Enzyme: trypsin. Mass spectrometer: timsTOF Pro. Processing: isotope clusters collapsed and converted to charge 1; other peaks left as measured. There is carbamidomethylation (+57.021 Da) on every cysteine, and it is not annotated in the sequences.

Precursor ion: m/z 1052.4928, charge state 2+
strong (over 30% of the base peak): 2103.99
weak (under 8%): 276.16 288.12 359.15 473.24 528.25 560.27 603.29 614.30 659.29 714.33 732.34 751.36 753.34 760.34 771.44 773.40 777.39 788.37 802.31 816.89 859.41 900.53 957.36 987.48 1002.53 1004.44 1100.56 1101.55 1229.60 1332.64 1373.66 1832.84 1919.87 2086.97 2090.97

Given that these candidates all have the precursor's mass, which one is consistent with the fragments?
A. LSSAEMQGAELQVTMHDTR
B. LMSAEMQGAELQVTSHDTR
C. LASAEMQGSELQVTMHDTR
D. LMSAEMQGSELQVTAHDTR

Choose C, LASAEMQGSELQVTMHDTR.

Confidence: confident, 99%
Interpreted peaks:
ion	m/z
y2	276.16
y4	528.25
y5	659.29
y6	760.34
y7	859.41
y8	987.48
y9	1100.56
y10	1229.60
y12	1373.66
y13^2+	751.36
y14^2+	816.89
y16	1832.84
y17	1919.87
b6	603.29
b8	788.37
b10	1004.44
b7-NH3	714.33
precursor	2103.99
internal SAE	288.12